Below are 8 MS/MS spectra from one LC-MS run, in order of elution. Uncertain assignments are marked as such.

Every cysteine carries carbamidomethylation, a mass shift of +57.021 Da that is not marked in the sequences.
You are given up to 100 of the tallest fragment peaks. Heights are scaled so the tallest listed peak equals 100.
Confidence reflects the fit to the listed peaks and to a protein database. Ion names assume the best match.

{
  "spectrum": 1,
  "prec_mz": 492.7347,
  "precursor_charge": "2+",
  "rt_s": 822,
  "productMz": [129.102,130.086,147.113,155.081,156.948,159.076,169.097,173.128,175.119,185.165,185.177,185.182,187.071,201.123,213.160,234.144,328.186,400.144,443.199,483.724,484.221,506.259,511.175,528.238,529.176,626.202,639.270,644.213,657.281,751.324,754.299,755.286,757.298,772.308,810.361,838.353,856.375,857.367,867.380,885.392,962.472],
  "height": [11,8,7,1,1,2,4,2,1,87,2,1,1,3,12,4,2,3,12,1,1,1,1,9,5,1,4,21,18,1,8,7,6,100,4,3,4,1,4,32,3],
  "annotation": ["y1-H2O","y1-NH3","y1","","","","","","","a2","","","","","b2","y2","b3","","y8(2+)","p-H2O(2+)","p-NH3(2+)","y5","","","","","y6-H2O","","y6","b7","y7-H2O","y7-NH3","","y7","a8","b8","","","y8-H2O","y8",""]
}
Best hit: VIDEANSSK with a sodium ion in place of a proton (+21.982 Da) (unlocalised)
Probability correct: 90%
Measured neutral mass: 983.455 Da

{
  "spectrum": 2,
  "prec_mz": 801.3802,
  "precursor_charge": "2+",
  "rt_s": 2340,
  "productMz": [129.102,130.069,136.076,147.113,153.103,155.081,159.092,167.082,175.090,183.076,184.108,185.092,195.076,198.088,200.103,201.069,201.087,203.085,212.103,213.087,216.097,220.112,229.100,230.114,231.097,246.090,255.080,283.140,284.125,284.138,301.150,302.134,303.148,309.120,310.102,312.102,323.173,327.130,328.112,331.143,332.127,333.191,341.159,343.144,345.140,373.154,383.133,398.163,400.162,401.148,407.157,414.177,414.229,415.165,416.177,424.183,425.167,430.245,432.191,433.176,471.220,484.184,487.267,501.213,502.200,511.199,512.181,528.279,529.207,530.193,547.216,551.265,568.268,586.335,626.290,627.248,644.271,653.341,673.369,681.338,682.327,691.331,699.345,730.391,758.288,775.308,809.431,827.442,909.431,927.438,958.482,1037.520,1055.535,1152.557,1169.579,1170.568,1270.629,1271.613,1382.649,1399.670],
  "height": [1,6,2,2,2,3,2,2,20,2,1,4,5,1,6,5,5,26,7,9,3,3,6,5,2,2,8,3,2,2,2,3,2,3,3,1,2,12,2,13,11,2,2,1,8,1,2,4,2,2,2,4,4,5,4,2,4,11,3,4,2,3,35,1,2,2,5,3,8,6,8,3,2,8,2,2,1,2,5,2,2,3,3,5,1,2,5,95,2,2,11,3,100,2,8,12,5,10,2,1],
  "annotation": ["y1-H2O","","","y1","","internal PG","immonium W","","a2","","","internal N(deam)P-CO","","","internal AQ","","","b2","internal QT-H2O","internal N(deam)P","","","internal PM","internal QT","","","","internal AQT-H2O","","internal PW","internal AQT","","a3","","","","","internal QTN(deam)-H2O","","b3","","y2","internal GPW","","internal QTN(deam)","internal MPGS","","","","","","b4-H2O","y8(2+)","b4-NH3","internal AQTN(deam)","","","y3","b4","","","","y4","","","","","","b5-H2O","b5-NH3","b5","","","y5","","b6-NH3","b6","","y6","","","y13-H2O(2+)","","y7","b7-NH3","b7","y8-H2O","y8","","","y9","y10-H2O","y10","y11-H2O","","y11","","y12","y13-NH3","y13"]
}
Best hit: MAQTN(deam)PMPGSVGPWK
Probability correct: 65%
Close rivals: MAQ(deam)TNPMPGSVGPWK, probability 25%
Too few site-determining ions to place the modification firmly.
Measured neutral mass: 1600.746 Da

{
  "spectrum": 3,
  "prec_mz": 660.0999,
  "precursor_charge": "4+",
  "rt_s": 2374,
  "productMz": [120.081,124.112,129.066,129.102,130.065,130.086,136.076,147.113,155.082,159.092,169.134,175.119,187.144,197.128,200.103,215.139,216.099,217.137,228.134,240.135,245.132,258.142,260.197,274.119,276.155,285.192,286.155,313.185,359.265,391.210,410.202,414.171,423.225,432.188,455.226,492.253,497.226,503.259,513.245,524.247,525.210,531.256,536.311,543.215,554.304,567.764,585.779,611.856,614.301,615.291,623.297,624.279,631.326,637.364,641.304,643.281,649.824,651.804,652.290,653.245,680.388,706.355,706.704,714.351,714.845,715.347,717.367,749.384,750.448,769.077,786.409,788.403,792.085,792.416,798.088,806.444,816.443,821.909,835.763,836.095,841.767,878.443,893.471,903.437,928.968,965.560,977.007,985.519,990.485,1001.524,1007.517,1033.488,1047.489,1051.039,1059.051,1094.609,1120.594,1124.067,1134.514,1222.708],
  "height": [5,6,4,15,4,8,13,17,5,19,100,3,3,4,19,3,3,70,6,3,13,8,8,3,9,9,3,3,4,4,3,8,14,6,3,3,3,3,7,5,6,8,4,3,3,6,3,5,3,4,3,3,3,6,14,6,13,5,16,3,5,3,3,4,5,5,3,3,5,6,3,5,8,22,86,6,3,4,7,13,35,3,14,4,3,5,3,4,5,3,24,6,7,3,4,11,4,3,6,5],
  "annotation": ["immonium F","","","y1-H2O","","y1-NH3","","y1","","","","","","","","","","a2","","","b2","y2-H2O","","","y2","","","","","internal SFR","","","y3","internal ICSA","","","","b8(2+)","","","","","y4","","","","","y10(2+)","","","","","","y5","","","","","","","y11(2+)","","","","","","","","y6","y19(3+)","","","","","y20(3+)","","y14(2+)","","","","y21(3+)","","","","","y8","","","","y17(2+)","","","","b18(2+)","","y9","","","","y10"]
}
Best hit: LMSFRPICSANHKESKITIFEK at M+1
Probability correct: 99%
Measured neutral mass: 2636.370 Da (M+1 peak); Order taken from the database: F4-R5, P6-C8, S9-N11, S15-K16

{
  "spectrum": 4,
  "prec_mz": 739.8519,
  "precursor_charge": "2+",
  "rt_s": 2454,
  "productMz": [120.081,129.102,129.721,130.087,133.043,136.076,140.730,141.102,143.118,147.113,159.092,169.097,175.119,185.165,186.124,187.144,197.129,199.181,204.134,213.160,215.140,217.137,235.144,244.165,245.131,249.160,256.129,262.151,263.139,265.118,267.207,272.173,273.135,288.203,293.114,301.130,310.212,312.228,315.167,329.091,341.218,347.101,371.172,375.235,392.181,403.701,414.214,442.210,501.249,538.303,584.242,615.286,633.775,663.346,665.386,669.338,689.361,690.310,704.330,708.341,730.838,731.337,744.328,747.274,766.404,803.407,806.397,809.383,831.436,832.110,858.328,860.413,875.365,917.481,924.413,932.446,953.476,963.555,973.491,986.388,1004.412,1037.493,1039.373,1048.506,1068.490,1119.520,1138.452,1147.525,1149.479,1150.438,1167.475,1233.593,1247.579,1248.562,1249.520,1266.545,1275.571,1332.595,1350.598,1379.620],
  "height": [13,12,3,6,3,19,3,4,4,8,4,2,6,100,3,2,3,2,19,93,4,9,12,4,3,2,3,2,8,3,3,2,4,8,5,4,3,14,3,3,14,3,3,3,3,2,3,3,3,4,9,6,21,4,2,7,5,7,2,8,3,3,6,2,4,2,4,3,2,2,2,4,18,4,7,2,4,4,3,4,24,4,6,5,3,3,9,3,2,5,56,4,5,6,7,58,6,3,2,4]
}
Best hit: unknown
Measured neutral mass: 1477.689 Da

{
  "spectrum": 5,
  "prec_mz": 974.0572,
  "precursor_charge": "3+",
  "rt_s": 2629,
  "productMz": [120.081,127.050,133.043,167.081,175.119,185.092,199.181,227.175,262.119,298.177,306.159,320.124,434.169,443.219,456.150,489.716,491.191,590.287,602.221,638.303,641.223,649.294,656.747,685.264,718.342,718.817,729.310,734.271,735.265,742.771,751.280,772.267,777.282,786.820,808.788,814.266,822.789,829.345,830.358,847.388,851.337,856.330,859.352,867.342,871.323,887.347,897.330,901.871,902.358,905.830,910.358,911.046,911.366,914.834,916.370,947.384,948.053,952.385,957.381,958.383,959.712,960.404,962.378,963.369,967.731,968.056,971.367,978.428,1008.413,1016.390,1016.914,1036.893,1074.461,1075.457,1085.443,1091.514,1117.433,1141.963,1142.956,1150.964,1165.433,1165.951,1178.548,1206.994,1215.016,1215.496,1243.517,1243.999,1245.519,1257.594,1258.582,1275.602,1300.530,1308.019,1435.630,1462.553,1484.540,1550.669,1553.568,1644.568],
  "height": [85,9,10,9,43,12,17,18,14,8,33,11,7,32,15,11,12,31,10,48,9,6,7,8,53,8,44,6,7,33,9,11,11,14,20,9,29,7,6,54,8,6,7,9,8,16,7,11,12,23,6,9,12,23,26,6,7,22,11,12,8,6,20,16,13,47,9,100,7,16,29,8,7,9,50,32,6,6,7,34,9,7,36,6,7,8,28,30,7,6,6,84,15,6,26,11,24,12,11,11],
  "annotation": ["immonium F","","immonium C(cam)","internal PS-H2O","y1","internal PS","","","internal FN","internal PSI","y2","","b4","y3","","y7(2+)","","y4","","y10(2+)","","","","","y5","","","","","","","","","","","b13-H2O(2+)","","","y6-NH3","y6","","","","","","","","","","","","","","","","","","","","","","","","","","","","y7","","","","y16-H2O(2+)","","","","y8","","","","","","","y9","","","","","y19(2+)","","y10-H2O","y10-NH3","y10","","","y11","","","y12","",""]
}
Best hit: DFNGQMHET(ph)TEDCPSIMEQFHMR
Probability correct: 50%
Close rivals: DFNGQMHETT(ph)EDCPSIMEQFHMR, probability 40%
Too few site-determining ions to place the modification firmly.
Measured neutral mass: 2919.150 Da

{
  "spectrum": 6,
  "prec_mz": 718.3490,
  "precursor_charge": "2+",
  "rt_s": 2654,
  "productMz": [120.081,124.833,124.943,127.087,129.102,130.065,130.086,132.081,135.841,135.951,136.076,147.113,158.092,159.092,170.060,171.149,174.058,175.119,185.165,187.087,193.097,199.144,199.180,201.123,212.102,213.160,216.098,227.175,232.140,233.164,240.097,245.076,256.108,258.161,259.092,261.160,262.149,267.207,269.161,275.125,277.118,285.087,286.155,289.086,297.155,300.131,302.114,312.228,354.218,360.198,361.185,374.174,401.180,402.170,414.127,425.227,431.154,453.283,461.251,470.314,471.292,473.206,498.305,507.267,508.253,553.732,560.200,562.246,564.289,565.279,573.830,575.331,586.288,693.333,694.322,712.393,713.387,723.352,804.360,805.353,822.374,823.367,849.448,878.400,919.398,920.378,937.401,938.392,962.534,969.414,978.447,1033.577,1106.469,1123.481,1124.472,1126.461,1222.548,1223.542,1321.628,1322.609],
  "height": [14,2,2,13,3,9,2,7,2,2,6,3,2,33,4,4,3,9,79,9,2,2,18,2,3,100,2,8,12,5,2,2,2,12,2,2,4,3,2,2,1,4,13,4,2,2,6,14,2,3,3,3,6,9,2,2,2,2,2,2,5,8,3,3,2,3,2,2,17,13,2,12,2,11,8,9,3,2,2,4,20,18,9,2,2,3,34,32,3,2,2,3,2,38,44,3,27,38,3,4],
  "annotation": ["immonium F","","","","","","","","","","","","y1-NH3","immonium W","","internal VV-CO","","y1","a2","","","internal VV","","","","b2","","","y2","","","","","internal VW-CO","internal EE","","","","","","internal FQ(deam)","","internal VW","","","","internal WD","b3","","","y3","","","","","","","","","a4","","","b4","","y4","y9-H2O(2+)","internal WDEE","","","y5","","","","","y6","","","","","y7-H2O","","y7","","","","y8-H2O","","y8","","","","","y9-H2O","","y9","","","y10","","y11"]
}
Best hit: IVVWDEEGFQ(deam)GR
Probability correct: 60%
Close rivals: IVVWDEEGFQGR at M+1, probability 35%
Either deamidation, or the instrument picked a heavier isotope.
Measured neutral mass: 1434.683 Da

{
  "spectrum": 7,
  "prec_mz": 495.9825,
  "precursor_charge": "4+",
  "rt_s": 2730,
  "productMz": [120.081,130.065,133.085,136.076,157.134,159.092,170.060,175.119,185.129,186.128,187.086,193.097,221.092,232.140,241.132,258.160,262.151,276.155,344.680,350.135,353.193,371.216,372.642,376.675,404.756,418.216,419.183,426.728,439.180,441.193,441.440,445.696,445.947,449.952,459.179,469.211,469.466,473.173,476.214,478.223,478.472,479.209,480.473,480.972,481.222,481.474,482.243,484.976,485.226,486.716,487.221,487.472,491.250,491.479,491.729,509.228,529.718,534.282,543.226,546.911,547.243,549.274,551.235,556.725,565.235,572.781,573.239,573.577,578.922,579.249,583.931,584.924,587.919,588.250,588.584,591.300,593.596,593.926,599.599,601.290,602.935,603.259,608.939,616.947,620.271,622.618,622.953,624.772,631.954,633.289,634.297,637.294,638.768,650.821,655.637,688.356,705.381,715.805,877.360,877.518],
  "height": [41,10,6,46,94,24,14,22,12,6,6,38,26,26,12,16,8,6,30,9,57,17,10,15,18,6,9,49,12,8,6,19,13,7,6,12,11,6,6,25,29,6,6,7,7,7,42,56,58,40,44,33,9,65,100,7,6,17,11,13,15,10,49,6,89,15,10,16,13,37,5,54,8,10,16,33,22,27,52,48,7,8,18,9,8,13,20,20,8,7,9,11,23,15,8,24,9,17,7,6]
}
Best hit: unidentified
Measured neutral mass: 1979.901 Da

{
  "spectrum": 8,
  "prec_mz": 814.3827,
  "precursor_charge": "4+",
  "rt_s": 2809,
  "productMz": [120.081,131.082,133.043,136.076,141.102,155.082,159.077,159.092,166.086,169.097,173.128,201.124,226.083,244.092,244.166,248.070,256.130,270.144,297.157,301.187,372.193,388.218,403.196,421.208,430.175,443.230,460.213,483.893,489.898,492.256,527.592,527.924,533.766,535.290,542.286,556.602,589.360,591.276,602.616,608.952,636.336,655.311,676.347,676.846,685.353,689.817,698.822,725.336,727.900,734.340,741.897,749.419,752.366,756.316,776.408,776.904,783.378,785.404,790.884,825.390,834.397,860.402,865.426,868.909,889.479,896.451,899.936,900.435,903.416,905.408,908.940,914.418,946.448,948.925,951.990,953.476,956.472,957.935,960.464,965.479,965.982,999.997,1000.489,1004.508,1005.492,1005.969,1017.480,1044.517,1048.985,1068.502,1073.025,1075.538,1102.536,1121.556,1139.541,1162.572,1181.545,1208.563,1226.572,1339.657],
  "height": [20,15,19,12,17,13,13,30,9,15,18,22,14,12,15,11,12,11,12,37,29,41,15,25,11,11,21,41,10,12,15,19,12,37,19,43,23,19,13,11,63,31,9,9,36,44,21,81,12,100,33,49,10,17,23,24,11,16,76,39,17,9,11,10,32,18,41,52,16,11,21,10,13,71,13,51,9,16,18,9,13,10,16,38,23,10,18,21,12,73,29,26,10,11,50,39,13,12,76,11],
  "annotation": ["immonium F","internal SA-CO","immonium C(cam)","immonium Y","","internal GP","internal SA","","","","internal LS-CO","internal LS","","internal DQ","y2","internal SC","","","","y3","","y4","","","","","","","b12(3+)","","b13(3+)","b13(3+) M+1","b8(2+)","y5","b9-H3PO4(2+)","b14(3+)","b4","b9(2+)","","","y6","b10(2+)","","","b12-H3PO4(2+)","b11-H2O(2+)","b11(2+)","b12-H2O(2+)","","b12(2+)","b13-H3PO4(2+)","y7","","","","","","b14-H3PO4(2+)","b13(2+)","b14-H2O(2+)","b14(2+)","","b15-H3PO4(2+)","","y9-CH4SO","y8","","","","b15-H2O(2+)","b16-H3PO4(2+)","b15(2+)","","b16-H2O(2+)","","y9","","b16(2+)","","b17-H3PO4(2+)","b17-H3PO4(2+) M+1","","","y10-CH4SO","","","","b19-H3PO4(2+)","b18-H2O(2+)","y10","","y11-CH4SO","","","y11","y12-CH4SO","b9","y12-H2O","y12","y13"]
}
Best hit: RYRLPS(ph)NVDQSALSCSLSADGM(ox)LTFSGPK at M+1
Probability correct: 99%
Measured neutral mass: 3253.502 Da (M+1 peak); Order taken from the database: R1-L4, P5-V8, P28-K29

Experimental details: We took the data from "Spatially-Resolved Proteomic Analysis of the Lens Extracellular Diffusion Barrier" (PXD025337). The sample was obtained from Bos taurus. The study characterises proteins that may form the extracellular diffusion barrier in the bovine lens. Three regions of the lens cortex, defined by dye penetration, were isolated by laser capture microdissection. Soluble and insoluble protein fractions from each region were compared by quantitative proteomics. The sample: material: lens cortex (laser capture microdissected). Proteins were digested with trypsin. Tandem mass spectra were obtained on Q Exactive Plus by means of HCD fragmentation.